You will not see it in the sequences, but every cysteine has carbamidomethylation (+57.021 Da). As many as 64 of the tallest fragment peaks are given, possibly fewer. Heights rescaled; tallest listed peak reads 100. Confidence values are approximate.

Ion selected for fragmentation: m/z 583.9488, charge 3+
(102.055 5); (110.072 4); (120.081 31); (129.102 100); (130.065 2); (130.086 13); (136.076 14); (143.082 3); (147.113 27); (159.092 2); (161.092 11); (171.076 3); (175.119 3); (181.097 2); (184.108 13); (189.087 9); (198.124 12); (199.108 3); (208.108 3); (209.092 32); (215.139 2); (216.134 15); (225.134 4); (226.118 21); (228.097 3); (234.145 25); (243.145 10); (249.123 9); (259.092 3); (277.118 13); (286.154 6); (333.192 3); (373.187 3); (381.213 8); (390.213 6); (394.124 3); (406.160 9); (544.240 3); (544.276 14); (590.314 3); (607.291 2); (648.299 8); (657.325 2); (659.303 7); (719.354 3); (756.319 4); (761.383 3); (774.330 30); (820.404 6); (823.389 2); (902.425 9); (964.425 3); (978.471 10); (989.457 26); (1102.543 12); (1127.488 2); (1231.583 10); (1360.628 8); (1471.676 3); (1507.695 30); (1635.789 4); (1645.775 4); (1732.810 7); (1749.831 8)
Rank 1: NKFEELSKDDYFSK, 0.99
Chemical formula: C79H116N18O27
Monoisotopic mass: 1748.8257 Da
Mass error: -0.7 ppm
Intensity explained: 75%
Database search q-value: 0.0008
Measured neutral mass: 1748.825 Da
Residues the ladder does not order: none
Identified fragments:
- E immonium, 102.055
- F immonium, 120.081
- y1-H2O, 129.102
- y1-NH3, 130.086
- Y immonium, 136.076
- y1, 147.113
- y2-H2O, 216.134
- b2-H2O, 225.134
- b2-NH3, 226.118
- y2, 234.145
- b2, 243.145
- int(FE-CO), 249.123
- int(EE), 259.092
- int(FE), 277.118
- b3-NH3, 373.187
- y3, 381.213
- b3, 390.213
- int(DDY), 394.124
- int(FEE), 406.160
- y4, 544.276
- y10-H2O++, 607.291
- b5, 648.299
- y5, 659.303
- y6-H2O, 756.319
- b6, 761.383
- y6, 774.330
- y7, 902.425
- y8, 989.457
- y9, 1102.543
- y10, 1231.583
- y11, 1360.628
- y12, 1507.695
- y13, 1635.789
- p, 1749.831

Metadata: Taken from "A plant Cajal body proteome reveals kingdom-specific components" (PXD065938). The sample material stems from Nicotiana benthamiana. Experimental condition: material: leaf; extract: streptavidin-enriched biotinylated proteins; treatment: biotin labelling; method: Q Exactive HF, top7; pooled peak list. The digest was prepared with trypsin. Where isotope peaks gave a fragment's charge, it was converted to its singly charged m/z.